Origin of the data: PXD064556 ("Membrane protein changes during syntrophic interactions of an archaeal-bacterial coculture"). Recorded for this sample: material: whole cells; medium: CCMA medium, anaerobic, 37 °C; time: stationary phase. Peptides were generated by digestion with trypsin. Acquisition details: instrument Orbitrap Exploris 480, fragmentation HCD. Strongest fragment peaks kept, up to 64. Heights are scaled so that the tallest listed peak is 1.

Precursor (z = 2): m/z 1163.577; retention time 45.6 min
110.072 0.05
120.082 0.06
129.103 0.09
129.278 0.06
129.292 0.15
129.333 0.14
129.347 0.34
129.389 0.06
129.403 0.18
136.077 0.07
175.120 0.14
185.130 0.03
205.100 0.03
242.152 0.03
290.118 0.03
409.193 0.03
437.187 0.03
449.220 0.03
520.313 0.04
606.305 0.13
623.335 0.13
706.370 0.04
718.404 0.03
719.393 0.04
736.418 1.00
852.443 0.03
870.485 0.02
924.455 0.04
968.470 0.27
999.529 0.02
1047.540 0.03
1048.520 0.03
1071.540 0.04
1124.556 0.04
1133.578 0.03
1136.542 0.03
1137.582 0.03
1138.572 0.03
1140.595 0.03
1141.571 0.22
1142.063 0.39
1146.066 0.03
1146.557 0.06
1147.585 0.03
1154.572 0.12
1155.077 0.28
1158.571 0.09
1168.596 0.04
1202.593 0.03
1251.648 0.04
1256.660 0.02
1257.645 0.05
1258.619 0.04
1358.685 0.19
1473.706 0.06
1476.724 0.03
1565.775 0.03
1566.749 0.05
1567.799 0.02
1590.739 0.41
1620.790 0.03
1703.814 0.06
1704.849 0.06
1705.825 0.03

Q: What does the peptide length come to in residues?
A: 20 residues.

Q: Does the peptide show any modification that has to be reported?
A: No, none to report.

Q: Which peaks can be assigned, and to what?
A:
* 175.120 = y1
* 623.335 = y5
* 736.418 = y6
* 1071.540 = y9
* 1158.571 = y10
* 1257.645 = y11
* 1358.685 = y12
* 1473.706 = y13
* 1620.790 = y14
* 1047.540 = y18^2
* 290.118 = b3
* 437.187 = b4
* 706.370 = b6
* 968.470 = b8
* 1168.596 = b10
* 1590.739 = b14
* 1703.814 = b15
* 606.305 = y5-NH3
* 719.393 = y6-NH3
* 205.100 = a2
* 409.193 = a4
* 1140.595 = a10
* 1154.572 = prec-H2O^2
* 1155.077 = prec-NH3^2
* 449.220 = internal PFGF
* 120.082 = imm F
* 136.077 = imm Y

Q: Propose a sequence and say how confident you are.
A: TMGFIRFDTVSGYDLPFGFR
Estimated confidence: 0.99